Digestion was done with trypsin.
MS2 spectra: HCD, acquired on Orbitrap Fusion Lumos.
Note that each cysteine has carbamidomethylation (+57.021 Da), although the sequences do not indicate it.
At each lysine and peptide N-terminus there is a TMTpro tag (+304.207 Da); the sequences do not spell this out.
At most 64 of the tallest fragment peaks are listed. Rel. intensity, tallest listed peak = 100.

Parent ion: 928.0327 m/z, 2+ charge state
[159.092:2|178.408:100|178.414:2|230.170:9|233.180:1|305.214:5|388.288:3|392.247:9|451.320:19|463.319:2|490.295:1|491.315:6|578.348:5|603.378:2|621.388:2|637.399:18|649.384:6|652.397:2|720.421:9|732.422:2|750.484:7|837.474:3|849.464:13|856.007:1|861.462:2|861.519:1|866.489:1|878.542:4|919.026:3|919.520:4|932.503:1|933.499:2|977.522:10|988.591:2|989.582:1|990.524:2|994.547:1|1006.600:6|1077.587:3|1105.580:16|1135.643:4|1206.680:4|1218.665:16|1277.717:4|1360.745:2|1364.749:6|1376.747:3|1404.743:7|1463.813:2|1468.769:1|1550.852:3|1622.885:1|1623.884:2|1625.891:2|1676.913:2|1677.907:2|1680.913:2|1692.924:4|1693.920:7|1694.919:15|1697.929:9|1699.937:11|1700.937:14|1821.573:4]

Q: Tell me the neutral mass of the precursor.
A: (m/z − 1.00728) × 2 = 1854.051 Da.

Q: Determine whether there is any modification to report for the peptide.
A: No, none to report.

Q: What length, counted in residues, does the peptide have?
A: Number of residues: 11.

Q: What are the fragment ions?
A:
* 159.092 = immonium W
* 305.214 = whole tag
* 392.247 = b1+
* 451.320 = y1+
* 463.319 = a2+
* 491.315 = b2+
* 578.348 = b3+
* 621.388 = a4+
* 637.399 = y2+
* 649.384 = b4+
* 720.421 = b5+
* 750.484 = y3+
* 849.464 = b6+
* 861.519 = y4-NH3+
* 878.542 = y4+
* 919.026 = parent-H2O++
* 919.520 = parent-NH3++
* 977.522 = b7+
* 989.582 = y5-NH3+
* 1006.600 = y5+
* 1077.587 = a8+
* 1105.580 = b8+
* 1135.643 = y6+
* 1206.680 = y7+
* 1218.665 = b9+
* 1277.717 = y8+
* 1364.749 = y9+
* 1376.747 = a10+
* 1404.743 = b10+
* 1463.813 = y10+

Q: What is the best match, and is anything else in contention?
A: SVSAAEQQLWK
Estimated probability: 99%

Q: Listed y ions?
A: y1, y2, y3, y4, y5, y6, y7, y8, y9 and y10.

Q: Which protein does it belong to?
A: Erythroid differentiation-related factor 1 (EDRF1, Q3B7T1), residues 867 to 877.

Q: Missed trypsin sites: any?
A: Missed cleavages: none.